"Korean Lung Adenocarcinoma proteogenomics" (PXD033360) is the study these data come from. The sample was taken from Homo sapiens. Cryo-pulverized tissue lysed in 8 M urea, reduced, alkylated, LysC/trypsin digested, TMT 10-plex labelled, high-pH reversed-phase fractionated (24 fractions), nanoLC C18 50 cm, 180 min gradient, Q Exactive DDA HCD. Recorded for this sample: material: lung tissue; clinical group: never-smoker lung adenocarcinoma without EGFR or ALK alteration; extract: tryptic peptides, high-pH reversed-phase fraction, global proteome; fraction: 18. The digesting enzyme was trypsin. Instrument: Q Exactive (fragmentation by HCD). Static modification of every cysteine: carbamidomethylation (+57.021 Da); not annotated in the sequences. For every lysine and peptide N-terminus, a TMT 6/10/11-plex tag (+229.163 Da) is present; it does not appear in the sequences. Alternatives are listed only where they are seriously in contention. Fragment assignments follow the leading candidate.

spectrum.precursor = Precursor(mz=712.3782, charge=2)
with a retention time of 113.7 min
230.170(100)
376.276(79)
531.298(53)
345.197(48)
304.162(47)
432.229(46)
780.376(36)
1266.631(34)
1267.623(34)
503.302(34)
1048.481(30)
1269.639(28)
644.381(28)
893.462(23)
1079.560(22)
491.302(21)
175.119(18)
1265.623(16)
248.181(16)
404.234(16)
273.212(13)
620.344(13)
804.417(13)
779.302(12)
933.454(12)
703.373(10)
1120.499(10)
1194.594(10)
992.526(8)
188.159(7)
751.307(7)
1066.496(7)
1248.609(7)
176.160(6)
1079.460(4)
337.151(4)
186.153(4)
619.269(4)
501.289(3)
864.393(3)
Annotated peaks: 376.276 [y1 +K], 491.302 [y2 +D], 620.344 [y3 +E], 780.376 [y4 +C], 893.462 [y5 +I], 992.526 [y6 +V], 1079.560 [y7 +S], 345.197 [b1 +D], 432.229 [b2 +S], 531.298 [b3 +V], 644.381 [b4 +I], 804.417 [b5 +C], 933.454 [b6 +E], 1048.481 [b7 +D], 404.234 [a2], 503.302 [a3], 703.373 [parent-H2O 2+], 230.170 [whole tag]
Top candidate: DSVICEDK
Confidence: near certain
Chemical formula: C54[13C]8H104N12[15N]2O21S | Error: -0.8 ppm | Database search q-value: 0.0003 | Protein match: Dystonin (DST, Q03001) | Protein's organism: Homo sapiens | Order not shown by the fragments: none